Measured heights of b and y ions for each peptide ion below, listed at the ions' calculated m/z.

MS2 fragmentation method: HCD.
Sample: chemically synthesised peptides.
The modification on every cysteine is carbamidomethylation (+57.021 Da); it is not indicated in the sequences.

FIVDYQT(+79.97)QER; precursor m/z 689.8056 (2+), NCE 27
- 1231.535: 3 <y9+>
- 1118.451: 100 <y8+>
- 1019.383: 65 <y7+>
- 904.356: 26 <y6+>
- 741.293: 7 <y5+>
- 616.271: 4 <y9++>
- 613.234: 5 <y4+>
- 559.729: 23 <y8++>
- 475.255: 9 <b4+>
- 452.682: 8 <y6++>
- 432.220: 9 <y3+>
- 360.228: 8 <b3+>
- 304.162: 6 <y2+>
- 261.160: 75 <b2+>
- 175.119: 7 <y1+>

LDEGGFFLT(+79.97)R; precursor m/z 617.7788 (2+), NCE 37
- 1006.439: 23 <y8+>
- 877.397: 23 <y7+>
- 229.118: 91 <b2+>
- 175.119: 100 <y1+>

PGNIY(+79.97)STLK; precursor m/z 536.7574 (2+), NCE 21
- 975.455: 71 <y8+>
- 926.402: 46 <b8+>
- 918.433: 59 <y7+>
- 813.318: 8 <b7+>
- 804.390: 40 <y6+>
- 691.306: 100 <y5+>
- 625.238: 7 <b5+>
- 459.720: 18 <y7++>
- 448.277: 15 <y4+>
- 382.208: 40 <b4+>
- 269.124: 48 <b3+>
- 155.081: 36 <b2+>
- 147.113: 75 <y1+>

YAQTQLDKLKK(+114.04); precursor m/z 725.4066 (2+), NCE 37
- 1215.706: 5 <y9+>
- 1189.658: 5 <b10+>
- 1087.647: 48 <y8+>
- 1061.563: 8 <b9+>
- 986.599: 19 <y7+>
- 858.541: 52 <y6+>
- 745.457: 51 <y5+>
- 643.875: 9 <y10++>
- 630.430: 44 <y4+>
- 608.356: 5 <y9++>
- 592.273: 7 <b5+>
- 544.327: 8 <y8++>
- 502.335: 40 <y3+>
- 464.214: 11 <b4+>
- 389.251: 100 <y2+>
- 373.232: 3 <y5++>
- 363.166: 33 <b3+>
- 261.156: 84 <y1+>
- 235.108: 41 <b2+>

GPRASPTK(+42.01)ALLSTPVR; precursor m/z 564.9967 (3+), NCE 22
- 1021.579: 11 <b10+>
- 908.495: 22 <b9+>
- 856.525: 15 <y8+>
- 837.458: 6 <b8+>
- 785.488: 22 <y7+>
- 672.404: 70 <y6+>
- 667.352: 4 <b7+>
- 661.875: 6 <b13++>
- 612.869: 1 <y11++>
- 611.351: 15 <b12++>
- 567.835: 50 <b11++>
- 564.343: 14 <y10++>
- 559.320: 95 <y5+>
- 513.819: 4 <y9++>
- 511.293: 100 <b10++>
- 472.288: 22 <y4+>
- 469.252: 2 <b5+>
- 454.751: 85 <b9++>
- 428.766: 2 <y8++>
- 419.233: 25 <b8++>
- 393.248: 5 <y7++>
- 371.240: 15 <y3+>
- 336.706: 4 <y6++>
- 334.180: 2 <b7++>

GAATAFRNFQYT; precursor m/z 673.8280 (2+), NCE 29
- 1227.591: 4 <b11+>
- 1218.590: 4 <y10+>
- 1147.553: 14 <y9+>
- 1064.527: 84 <b10+>
- 1046.505: 29 <y8+>
- 975.468: 30 <y7+>
- 936.469: 30 <b9+>
- 828.400: 12 <y6+>
- 789.400: 11 <b8+>
- 675.357: 10 <b7+>
- 614.299: 7 <b11++>
- 558.256: 3 <y4+>
- 532.767: 9 <b10++>
- 523.756: 26 <y8++>
- 519.256: 3 <b6+>
- 488.238: 3 <y7++>
- 468.738: 17 <b9++>
- 411.187: 4 <y3+>
- 395.204: 1 <b8++>
- 372.188: 12 <b5+>
- 301.151: 28 <b4+>
- 283.129: 100 <y2+>
- 200.103: 36 <b3+>
- 129.066: 32 <b2+>
- 120.066: 24 <y1+>

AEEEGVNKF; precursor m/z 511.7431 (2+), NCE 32
- 951.442: 6 <y8+>
- 822.399: 53 <y7+>
- 693.357: 26 <y6+>
- 615.262: 3 <b6+>
- 564.314: 43 <y5+>
- 516.194: 3 <b5+>
- 507.293: 6 <y4+>
- 459.172: 3 <b4+>
- 408.224: 44 <y3+>
- 330.130: 18 <b3+>
- 294.181: 26 <y2+>
- 201.087: 100 <b2+>
- 166.086: 17 <y1+>

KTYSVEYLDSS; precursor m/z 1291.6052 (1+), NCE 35
- 1186.563: 14 <b10+>
- 1099.531: 49 <b9+>
- 984.504: 47 <b8+>
- 871.420: 78 <b7+>
- 812.367: 2 <y7+>
- 708.356: 100 <b6+>
- 584.256: 8 <y5+>
- 579.314: 87 <b5+>
- 480.245: 35 <b4+>
- 421.193: 11 <y4+>
- 393.213: 34 <b3+>
- 308.109: 4 <y3+>
- 230.150: 29 <b2+>
- 193.082: 6 <y2+>

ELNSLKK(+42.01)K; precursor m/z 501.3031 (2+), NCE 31
- 872.556: 4 <y7+>
- 855.493: 8 <b7+>
- 759.472: 100 <y6+>
- 685.388: 2 <b6+>
- 645.429: 64 <y5+>
- 558.397: 32 <y4+>
- 445.313: 45 <y3+>
- 444.209: 4 <b4+>
- 436.782: 39 <y7++>
- 380.240: 61 <y6++>
- 357.177: 6 <b3+>
- 323.218: 14 <y5++>
- 317.218: 54 <y2+>
- 243.134: 28 <b2+>
- 147.113: 22 <y1+>